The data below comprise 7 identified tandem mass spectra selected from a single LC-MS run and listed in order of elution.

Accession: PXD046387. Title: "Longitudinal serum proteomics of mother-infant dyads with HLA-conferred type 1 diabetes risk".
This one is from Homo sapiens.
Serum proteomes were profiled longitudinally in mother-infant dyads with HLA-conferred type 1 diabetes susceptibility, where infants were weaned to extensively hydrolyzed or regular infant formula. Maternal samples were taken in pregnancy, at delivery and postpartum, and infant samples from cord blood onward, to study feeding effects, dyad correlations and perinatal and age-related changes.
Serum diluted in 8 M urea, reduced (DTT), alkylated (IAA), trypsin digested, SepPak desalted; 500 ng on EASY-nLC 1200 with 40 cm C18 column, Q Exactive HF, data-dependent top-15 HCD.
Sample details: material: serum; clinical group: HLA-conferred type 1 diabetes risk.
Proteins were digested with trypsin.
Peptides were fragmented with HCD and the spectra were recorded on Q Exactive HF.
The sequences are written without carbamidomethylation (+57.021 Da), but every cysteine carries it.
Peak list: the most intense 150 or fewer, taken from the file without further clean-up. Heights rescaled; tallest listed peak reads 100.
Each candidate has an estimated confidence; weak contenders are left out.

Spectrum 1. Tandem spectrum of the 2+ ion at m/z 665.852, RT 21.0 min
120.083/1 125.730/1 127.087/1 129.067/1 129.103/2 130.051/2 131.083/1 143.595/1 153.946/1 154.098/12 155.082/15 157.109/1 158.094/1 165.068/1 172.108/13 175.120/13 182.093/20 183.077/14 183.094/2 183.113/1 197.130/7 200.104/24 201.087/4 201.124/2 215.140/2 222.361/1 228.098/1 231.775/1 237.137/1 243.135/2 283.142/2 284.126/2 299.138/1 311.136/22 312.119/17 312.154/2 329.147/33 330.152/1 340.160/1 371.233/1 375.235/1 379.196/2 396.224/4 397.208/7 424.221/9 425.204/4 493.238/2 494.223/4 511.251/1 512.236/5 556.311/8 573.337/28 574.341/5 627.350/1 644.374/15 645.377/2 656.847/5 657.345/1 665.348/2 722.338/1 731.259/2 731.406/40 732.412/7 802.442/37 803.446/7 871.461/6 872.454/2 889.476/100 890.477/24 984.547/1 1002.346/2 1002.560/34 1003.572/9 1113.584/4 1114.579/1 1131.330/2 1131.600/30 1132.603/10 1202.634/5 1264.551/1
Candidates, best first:
* QAEISASAPTSLR: 99%
Identified fragments: 889.476 (y9), 731.406 (y7), 802.442 (y8), 1002.560 (y10), 329.147 (b3), 1131.600 (y11), 573.337 (y5), 200.104 (b2), 890.477 (y9 13C), 311.136 (b3-H2O), 182.093 (b2-H2O), 312.119 (b3-NH3), 644.374 (y6), 183.077 (b2-NH3), 175.120 (y1), 172.108 (a2), 1132.603 (y11 13C), 1003.572 (y10 13C), 424.221 (b4-H2O), 556.311 (y5-NH3), 732.412 (y7 13C), 803.446 (y8 13C), 871.461 (y9-H2O), 656.847 (prec-H2O++), 512.236 (b5-NH3), 574.341 (y5 13C), 1202.634 (y12), 425.204 (b4-NH3), 1113.584 (y11-H2O), 201.087 (internal-AE), 201.124 (internal-IS), 243.135 (internal-EI), 645.377 (y6 13C), 215.140 (internal-EI-CO), 183.094 (b2-H2O 13C), 872.454 (y9-NH3), 511.251 (b5-H2O), 657.345 (prec-H2O++ 13C), 330.152 (b3 13C), 1114.579 (y11-H2O 13C), 375.235 (y3), 984.547 (y10-H2O), 183.113 (internal-IS-H2O), 627.350 (y6-NH3), 158.094 (y1-NH3), 157.109 (y1-H2O)

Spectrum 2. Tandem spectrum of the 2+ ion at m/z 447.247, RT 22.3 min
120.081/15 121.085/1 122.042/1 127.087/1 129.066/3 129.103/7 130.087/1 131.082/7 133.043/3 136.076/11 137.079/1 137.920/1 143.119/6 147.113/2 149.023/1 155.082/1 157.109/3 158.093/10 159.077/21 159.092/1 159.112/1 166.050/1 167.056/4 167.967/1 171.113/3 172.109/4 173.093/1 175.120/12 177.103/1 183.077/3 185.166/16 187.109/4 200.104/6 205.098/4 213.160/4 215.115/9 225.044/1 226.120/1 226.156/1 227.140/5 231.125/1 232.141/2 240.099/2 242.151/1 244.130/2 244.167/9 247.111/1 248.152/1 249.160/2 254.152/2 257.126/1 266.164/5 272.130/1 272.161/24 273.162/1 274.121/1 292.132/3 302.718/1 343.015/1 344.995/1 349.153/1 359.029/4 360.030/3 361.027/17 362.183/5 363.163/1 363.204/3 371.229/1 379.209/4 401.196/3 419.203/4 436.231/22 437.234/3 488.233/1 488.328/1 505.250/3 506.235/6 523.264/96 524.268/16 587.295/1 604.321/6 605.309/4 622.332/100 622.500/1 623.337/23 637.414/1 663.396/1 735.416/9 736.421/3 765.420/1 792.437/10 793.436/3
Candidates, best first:
* TGIVSGFGR: 99%
Identified fragments: 622.332 (y6), 523.264 (y5), 272.161 (b3), 623.337 (y6 13C), 436.231 (y4), 159.077 (b2), 524.268 (y5 13C), 185.166 (internal-IV-CO), 120.081 (Imm-F), 175.120 (y1), 792.437 (y8), 158.093 (y1-NH3), 735.416 (y7), 215.115 (y2-NH3), 244.167 (a3), 131.082 (a2), 604.321 (y6-H2O), 143.119 (internal-GI-CO), 506.235 (y5-NH3), 362.183 (y3-NH3), 187.109 (internal-VS), 605.309 (y6-NH3), 213.160 (internal-IV), 419.203 (y4-NH3), 205.098 (internal-GF), 379.209 (y3), 292.132 (internal-SGF), 437.234 (y4 13C), 793.436 (y8 13C), 171.113 (internal-GI), 736.421 (y7 13C), 505.250 (y5-H2O), 157.109 (y1-H2O), 244.130 (internal-VSG), 232.141 (y2), 254.152 (b3-H2O), 273.162 (b3 13C), 177.103 (internal-GF-CO), 226.120 (internal-VSG-H2O), 371.229 (b4), 349.153 (internal-SGFG), 159.112 (internal-VS-CO), 274.121 (internal-SGF-H2O), 121.085 (Imm-F 13C)

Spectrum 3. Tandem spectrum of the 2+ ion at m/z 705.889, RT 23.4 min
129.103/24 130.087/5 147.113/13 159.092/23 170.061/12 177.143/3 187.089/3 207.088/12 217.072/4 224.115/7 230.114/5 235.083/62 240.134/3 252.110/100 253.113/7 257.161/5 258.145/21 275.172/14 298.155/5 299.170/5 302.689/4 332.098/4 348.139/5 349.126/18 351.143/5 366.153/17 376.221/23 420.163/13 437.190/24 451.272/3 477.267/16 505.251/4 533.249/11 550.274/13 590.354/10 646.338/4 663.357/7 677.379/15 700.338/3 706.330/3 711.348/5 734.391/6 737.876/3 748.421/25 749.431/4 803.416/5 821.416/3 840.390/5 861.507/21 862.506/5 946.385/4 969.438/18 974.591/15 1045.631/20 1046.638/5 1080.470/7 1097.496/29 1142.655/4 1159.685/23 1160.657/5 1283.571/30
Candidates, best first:
* NHNALLASLTTQK: 99%
Identified fragments: 252.110 (b2), 235.083 (b2-NH3), 748.421 (y7), 437.190 (b4), 129.103 (y1-H2O), 1159.685 (y11), 376.221 (y3), 861.507 (y8), 258.145 (y2-NH3), 1045.631 (y10), 349.126 (b3-NH3), 366.153 (b3), 477.267 (y4), 677.379 (y6), 974.591 (y9), 275.172 (y2), 550.274 (b5), 420.163 (b4-NH3), 147.113 (y1), 533.249 (b5-NH3), 590.354 (y5), 253.113 (b2 13C), 663.357 (b6), 224.115 (a2), 734.391 (b7), 257.161 (y2-H2O), 230.114 (internal-TQ), 299.170 (internal-NAL), 862.506 (y8 13C), 803.416 (b8-H2O), 130.087 (y1-NH3), 348.139 (b3-H2O), 1046.638 (y10 13C), 1142.655 (y11-NH3), 749.431 (y7 13C), 646.338 (b6-NH3)
Further peaks fit a co-eluting peptide: KWQEEMELYR (2+, m/z 706.34): 711.348 (y5), 840.390 (y6), 969.438 (y7), 1097.496 (y8), 1283.571 (y9)

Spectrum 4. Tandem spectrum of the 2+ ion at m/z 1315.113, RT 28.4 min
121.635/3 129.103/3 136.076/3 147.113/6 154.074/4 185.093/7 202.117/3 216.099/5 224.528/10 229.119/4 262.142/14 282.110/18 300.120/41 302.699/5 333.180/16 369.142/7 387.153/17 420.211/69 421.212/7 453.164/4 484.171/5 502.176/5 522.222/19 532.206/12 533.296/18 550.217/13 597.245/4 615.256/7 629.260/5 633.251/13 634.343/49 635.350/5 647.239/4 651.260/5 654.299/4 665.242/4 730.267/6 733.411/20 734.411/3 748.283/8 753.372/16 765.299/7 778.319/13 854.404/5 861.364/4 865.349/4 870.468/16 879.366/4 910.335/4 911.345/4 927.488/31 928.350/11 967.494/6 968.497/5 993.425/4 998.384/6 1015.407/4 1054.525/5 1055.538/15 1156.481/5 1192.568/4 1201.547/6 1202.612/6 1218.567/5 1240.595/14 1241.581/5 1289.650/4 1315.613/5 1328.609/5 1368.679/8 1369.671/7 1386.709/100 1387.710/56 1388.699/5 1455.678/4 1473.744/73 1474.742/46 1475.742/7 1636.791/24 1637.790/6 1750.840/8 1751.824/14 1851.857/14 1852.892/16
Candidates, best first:
* IDPSDSYTNYSPSFQGHVTISADK: 99%
Identified fragments: 1386.709 (y13), 1473.744 (y14), 420.211 (y4), 1387.710 (y13 13C), 634.343 (y6), 1474.742 (y14 13C), 300.120 (internal-DPS), 927.488 (y9), 1636.791 (y15), 733.411 (y7), 282.110 (internal-DPS-H2O), 533.296 (y5), 387.153 (internal-PSDS), 870.468 (y8), 333.180 (y3), 1055.538 (y10), 262.142 (y2), 1851.857 (y17), 550.217 (internal-PSDSY), 778.319 (b7), 1750.840 (y16), 1368.679 (y13-H2O), 185.093 (internal-PS), 421.212 (y4 13C), 615.256 (b6), 1369.671 (y13-H2O 13C), 1475.742 (y14 13C2), 1637.790 (y15 13C), 1202.612 (y11), 147.113 (y1), 651.260 (internal-PSDSYT), 1156.481 (b10), 216.099 (internal-TN), 635.350 (y6 13C), 861.364 (b8-H2O), 1289.650 (y12), 879.366 (b8), 993.425 (b9), 597.245 (b6-H2O), 229.119 (b2), 654.299 (internal-PSFQGH), 453.164 (internal-SDSY), 734.411 (y7 13C), 129.103 (y1-H2O), 136.076 (Imm-Y)

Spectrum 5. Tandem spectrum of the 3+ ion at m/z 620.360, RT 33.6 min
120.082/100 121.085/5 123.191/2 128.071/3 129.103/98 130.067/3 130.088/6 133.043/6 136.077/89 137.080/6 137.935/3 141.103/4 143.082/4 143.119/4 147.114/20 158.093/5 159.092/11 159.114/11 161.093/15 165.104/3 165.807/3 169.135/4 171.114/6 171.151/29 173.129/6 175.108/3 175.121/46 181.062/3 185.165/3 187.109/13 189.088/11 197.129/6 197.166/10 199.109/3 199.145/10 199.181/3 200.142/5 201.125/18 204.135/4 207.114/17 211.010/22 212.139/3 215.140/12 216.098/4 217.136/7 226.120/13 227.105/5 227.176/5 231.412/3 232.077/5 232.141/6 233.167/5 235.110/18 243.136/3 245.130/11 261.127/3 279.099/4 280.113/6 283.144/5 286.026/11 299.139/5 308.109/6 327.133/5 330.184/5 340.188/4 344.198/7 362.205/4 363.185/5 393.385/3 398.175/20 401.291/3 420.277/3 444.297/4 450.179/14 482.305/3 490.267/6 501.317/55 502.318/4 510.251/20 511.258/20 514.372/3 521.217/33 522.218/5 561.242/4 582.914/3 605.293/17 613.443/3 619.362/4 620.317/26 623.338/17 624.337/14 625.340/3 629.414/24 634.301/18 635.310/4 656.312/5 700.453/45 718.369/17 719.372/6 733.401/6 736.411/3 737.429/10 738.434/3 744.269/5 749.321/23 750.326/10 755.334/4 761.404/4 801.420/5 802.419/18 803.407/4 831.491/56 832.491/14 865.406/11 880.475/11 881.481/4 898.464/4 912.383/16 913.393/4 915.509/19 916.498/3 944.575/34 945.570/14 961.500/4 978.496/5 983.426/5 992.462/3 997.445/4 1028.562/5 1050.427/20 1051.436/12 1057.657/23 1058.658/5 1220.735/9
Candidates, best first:
* KLSFYYLIMAKGGIVR: 99%
Identified fragments: 120.082 (Imm-F), 136.077 (Imm-Y), 831.491 (y8), 501.317 (y5), 175.121 (y1), 700.453 (y7), 944.575 (y9), 629.414 (y6), 1057.657 (y10), 398.175 (internal-SFY), 511.258 (internal-LSFY), 915.509 (b7), 802.419 (b6), 832.491 (y8 13C), 945.570 (y9 13C), 1220.735 (y11), 137.080 (Imm-Y 13C), 1058.658 (y10 13C), 158.093 (y1-NH3), 121.085 (Imm-F 13C), 502.318 (y5 13C), 444.297 (y4), 561.242 (internal-SFYY), 898.464 (b7-NH3)

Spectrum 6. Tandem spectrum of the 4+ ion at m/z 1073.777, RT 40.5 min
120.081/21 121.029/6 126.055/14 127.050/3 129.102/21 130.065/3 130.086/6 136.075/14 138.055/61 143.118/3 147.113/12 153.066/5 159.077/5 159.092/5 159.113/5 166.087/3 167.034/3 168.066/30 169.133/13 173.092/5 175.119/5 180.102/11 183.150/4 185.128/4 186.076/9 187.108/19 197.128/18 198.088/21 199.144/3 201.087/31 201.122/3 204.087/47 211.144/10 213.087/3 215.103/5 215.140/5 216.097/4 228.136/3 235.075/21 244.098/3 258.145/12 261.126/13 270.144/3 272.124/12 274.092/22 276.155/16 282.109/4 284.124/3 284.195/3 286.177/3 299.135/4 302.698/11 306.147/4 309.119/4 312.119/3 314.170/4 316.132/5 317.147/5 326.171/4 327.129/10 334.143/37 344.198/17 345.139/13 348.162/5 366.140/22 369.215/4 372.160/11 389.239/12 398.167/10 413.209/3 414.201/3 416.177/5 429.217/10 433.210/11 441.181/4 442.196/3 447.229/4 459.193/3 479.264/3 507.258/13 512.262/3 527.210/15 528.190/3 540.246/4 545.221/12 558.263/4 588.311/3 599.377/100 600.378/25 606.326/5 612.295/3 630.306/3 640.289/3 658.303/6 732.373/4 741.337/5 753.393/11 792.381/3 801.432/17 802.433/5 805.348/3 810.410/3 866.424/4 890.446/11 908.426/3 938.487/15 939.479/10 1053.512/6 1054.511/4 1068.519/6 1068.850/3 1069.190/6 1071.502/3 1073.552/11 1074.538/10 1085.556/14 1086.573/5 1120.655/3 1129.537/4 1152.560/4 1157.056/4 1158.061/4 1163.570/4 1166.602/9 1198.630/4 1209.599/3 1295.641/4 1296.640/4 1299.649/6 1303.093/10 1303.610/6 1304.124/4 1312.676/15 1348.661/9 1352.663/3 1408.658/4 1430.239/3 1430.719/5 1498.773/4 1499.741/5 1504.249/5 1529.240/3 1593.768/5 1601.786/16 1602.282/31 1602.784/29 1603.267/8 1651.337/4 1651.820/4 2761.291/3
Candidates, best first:
* GSAEAELM[+15.9949]SVVPVFYVFHYLETGNHWNIFHSDPLIEK: 99%
Identified fragments: 599.377 (y5), 334.143 (internal-M[+15.9949]SV), 1602.282 (y26++ 13C), 1602.784 (y26++ 13C2), 600.378 (y5 13C), 198.088 (b3-H2O), 129.102 (y1-H2O), 120.081 (Imm-F), 344.198 (internal-PVF), 801.432 (y7), 1601.786 (y26++), 276.155 (y2), 1312.676 (y11), 938.487 (y8), 527.210 (b6-H2O), 136.075 (Imm-Y), 1085.556 (y9), 507.258 (internal-PVFY), 345.139 (b4), 545.221 (b6), 147.113 (y1), 389.239 (y3), 272.124 (internal-AEA), 258.145 (y2-H2O), 753.393 (internal-PVFYVF), 433.210 (internal-M[+15.9949]SVV), 398.167 (b5-H2O), 327.129 (b4-H2O), 1348.661 (y22++), 658.303 (b7), 1068.519 (y9-NH3), 130.086 (y1-NH3), 317.147 (a4), 416.177 (b5), 802.433 (y7 13C), 316.132 (internal-M[+15.9949]SV-H2O), 159.092 (Imm-W), 606.326 (internal-PVFYV), 741.337 (b8-CH4SO), 216.097 (b3), 447.229 (internal-LM[+15.9949]SV), 1157.056 (y19++), 1198.630 (y10), 314.170 (internal-AEL), 1498.773 (y12), 1295.641 (y11-NH3), 866.424 (y21+++), 1651.337 (y27++), 1296.640 (y11-NH3 13C), 326.171 (internal-DPL), 805.348 (b8), 286.177 (internal-SVV), 640.289 (b7-H2O), 130.065 (y2-NH3++), 630.306 (a7), 127.050 (b2-H2O), 512.262 (internal-NIFH)

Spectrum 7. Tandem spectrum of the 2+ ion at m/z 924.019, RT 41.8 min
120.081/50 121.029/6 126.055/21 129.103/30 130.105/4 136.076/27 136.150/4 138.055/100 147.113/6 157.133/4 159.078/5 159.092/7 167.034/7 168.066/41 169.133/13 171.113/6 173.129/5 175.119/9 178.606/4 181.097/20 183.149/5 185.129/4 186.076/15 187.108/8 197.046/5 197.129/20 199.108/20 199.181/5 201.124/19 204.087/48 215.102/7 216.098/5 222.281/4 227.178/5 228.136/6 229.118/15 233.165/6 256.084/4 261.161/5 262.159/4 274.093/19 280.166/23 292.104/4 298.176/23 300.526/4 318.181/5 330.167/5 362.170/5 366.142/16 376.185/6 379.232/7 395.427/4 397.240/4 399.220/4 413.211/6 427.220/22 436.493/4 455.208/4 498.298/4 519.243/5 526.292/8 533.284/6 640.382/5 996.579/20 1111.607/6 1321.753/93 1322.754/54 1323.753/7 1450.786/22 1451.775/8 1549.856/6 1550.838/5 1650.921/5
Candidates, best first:
* VPTVEPLDSLTLFLFR: 90%
Identified fragments: 1321.753 (y11), 1322.754 (y11 13C), 120.081 (Imm-F), 280.166 (b3-H2O), 298.176 (b3), 1450.786 (y12), 427.220 (internal-PTVE), 996.579 (y8), 197.129 (b2), 169.133 (a2), 175.119 (y1), 526.292 (b5), 379.232 (b4-H2O), 1323.753 (y11 13C2), 1549.856 (y13), 1111.607 (y9), 1650.921 (y14), 330.167 (internal-TVE), 397.240 (b4)